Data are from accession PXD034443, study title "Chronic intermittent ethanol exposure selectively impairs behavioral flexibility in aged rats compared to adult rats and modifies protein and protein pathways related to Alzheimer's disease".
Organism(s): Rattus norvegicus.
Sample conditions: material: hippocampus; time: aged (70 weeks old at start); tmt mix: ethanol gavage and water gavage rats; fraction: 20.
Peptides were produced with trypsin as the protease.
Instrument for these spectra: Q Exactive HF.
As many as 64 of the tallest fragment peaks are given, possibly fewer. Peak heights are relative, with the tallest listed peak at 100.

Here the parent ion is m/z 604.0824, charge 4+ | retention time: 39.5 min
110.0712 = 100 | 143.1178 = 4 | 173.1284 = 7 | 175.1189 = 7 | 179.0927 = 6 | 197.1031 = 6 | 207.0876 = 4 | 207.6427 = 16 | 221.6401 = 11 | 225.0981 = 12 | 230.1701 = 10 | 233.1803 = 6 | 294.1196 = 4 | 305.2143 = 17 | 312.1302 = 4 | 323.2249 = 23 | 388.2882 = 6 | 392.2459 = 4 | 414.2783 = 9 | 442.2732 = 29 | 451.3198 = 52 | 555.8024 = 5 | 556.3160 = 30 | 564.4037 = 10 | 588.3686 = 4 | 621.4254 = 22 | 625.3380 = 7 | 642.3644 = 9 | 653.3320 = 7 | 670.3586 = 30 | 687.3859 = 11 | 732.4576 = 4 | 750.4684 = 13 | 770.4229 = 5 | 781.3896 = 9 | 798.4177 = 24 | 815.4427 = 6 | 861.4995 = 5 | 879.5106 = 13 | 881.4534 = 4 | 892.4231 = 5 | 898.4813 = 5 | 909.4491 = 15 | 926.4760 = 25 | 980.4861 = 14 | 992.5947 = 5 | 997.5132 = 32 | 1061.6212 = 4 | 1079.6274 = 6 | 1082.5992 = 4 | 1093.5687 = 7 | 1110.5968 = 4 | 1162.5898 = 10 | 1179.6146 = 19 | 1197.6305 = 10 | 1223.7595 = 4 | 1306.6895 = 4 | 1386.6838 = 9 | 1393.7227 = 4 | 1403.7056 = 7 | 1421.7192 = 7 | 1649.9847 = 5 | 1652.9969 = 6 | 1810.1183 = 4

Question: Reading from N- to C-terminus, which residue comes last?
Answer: K = lysine.

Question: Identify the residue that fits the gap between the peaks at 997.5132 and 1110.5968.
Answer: The match is leucine or isoleucine (L/I): gap 113.0836, residue mass 113.0841.

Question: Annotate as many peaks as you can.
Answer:
y1 451.3198
y2 564.4037
y3 621.4254
y4 750.4684
y5 879.5106
y6 992.5947
y7 1079.6274
b1 442.2732
b1++ 221.6401
b2 556.3160
b3 670.3586
b4 798.4177
b5 926.4760
b6 997.5132
b7 1110.5968
b7++ 555.8024
b8 1197.6305
b10 1421.7192
y4-H2O 732.4576
y5-H2O 861.4995
y7-H2O 1061.6212
b3-NH3 653.3320
b4-NH3 781.3896
b5-NH3 909.4491
b6-NH3 980.4861
b7-NH3 1093.5687
b8-H2O 1179.6146
b10-H2O 1403.7056
a1 414.2783
a3 642.3644
a4 770.4229
a5 898.4813
a7 1082.5992
a10 1393.7227
int SH-CO 197.1031
int SH-H2O 207.0876
int SH 225.0981
int SHS-H2O 294.1196
int SHS 312.1302
immonium H 110.0712
intact tag 305.2143

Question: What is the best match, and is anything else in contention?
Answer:
1. (tmtpro)-HNNQQALSHSIEEGLK(tmtpro) (0.99)

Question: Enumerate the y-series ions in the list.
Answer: y1, y2, y3, y4, y5, y6 and y7.

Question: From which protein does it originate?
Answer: E3 ubiquitin-protein ligase RING2 (Rnf2, Q4KLY4), residues 134 to 149.